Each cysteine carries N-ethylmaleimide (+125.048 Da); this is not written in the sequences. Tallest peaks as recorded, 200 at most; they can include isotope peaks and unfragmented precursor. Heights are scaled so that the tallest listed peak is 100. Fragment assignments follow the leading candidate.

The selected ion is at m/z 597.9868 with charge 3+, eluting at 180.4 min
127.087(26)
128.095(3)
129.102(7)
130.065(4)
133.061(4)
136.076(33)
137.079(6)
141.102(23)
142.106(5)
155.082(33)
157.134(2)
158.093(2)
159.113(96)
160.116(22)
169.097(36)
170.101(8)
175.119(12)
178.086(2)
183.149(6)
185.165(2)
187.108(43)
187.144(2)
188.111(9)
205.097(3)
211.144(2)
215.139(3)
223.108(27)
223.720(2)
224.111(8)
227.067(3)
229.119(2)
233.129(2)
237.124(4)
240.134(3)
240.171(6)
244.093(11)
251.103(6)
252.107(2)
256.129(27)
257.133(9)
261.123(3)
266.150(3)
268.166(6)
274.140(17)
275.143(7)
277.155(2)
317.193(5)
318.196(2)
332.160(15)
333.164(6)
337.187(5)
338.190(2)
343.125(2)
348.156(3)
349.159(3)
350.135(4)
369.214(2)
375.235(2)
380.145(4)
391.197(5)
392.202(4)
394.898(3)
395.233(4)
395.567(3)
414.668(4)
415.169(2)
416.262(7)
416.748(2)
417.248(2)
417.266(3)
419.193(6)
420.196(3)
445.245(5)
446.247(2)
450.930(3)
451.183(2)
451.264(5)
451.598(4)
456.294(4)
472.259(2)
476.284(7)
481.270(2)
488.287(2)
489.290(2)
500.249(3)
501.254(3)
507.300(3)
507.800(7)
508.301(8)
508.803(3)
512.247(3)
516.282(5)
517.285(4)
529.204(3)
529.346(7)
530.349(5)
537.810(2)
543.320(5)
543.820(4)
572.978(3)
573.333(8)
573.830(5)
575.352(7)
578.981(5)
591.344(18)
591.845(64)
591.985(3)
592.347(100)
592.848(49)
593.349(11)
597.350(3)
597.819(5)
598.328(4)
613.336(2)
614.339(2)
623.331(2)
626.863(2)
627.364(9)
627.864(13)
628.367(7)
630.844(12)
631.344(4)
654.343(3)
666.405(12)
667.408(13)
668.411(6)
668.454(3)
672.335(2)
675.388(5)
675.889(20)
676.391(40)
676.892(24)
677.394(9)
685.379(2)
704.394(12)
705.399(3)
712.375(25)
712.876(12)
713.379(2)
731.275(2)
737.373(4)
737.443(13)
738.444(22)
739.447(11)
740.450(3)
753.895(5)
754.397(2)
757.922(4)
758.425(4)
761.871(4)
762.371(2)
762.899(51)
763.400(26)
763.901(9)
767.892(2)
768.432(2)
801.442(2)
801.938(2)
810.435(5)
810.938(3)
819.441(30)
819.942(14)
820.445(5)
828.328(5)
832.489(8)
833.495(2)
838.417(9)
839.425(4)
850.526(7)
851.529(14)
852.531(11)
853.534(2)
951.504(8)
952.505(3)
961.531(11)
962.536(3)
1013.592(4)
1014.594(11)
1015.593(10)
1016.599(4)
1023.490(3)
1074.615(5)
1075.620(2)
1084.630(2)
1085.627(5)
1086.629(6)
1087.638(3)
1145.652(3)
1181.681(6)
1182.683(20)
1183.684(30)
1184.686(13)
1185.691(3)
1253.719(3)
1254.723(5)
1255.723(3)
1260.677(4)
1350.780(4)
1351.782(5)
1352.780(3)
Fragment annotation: 127.09 a2 | 136.08 Y immonium | 137.08 Y immonium M+1 | 155.08 b2 | 158.09 y1-NH3 | 175.12 y1 | 240.17 a3 | 268.17 b3 | 350.14 internal YDA | 369.21 b4 | 375.24 y3 | 380.15 internal TYD | 416.75 y7++ | 451.18 internal TYDA | 476.28 y4 | 481.27 y8++ | 537.81 y9++ | 573.33 y10++ | 573.83 y10++ M+1 | 575.35 y5 | 578.98 y15+++ | 591.99 p-H2O+++ | 630.84 y11++ | 631.34 y11++ M+1 | 704.39 y6 | 705.40 y6 M+1 | 712.38 y12++ | 712.88 y12++ M+1 | 713.38 y12++ M+2 | 753.90 y13-H2O++ | 754.40 y13-H2O++ M+1 | 762.90 y13++ | 763.40 y13++ M+1 | 763.90 y13++ M+2 | 810.44 y14-H2O++ | 810.94 y14-H2O++ M+1 | 819.44 y14++ | 819.94 y14++ M+1 | 820.45 y14++ M+2 | 832.49 y7 | 833.50 y7 M+1 | 961.53 y8 | 962.54 y8 M+1 | 1074.62 y9 | 1075.62 y9 M+1 | 1145.65 y10 | 1260.68 y11
Interpretation: GPLTYDALEKEVTSLR (99%)
Modifications: none; Chemical formula: C79H130N20O27; Calculated monoisotopic mass: 1790.9414 Da; Explained intensity: 25%; Backbone bonds with an ion: 14 of 15; Precursor neutral mass: 1790.939 Da; Residues the ladder does not order: S14-L15

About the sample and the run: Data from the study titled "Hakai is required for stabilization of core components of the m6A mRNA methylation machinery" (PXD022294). Sampled organism(s): Drosophila melanogaster. Conditions of this sample: strain: S2R+; material: cells; genotype: control knockdown (lacZ dsRNA). Digestion was done with trypsin. The instrument was Q Exactive Plus, and the fragmentation method was HCD.